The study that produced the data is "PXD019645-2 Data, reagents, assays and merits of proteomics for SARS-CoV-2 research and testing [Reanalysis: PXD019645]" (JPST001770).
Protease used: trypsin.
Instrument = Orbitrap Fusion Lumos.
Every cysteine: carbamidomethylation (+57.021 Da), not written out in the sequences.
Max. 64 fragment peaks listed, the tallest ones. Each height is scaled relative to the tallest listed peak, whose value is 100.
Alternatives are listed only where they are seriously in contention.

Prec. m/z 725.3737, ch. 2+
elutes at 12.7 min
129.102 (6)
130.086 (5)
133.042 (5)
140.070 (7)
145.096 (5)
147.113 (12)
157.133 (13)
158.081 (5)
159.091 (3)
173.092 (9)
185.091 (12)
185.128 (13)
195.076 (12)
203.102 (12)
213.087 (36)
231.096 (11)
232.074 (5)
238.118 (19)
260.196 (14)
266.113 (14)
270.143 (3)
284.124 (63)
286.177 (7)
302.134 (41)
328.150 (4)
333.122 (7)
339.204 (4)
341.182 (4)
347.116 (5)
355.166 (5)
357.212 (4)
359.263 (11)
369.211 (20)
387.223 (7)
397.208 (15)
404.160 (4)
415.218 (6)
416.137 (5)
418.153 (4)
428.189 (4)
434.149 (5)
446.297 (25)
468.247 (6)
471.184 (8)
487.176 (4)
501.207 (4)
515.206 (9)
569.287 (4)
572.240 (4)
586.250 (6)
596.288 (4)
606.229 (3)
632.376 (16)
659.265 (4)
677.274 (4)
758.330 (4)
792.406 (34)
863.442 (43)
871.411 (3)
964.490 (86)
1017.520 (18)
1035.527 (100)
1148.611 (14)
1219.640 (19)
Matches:
1. ETALATACWSVLK (0.99)
Formula: C64H104N16O20S; Calculated monoisotopic mass: 1448.7334 Da; Precursor mass error: -0.3 ppm; Intensity explained: 81%; Bonds covered: 11 of 12; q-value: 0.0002; Residues the ladder does not order: E1-T2
Fragment matches:
- 129.102: y1-18
- 130.086: y1-17
- 133.042: imm C(cam)
- 145.096: internal TA-28
- 147.113: y1
- 157.133: internal AL-28
- 159.091: imm W
- 173.092: internal TA
- 185.128: internal AL
- 203.102: a2
- 213.087: b2-18
- 231.096: b2
- 232.074: internal AC
- 260.196: y2
- 284.124: b3-18
- 286.177: internal TAL
- 302.134: b3
- 333.122: internal TAC
- 347.116: internal CW
- 357.212: internal TALA
- 359.263: y3
- 387.223: a4
- 397.208: b4-18
- 404.160: internal ATAC
- 415.218: b4
- 416.137: internal CWS-18
- 418.153: internal ACW
- 434.149: internal CWS
- 446.297: y4
- 468.247: b5-18
- 569.287: b6-18
- 632.376: y5
- 792.406: y6
- 863.442: y7
- 964.490: y8
- 1017.520: y9-18
- 1035.527: y9
- 1148.611: y10
- 1219.640: y11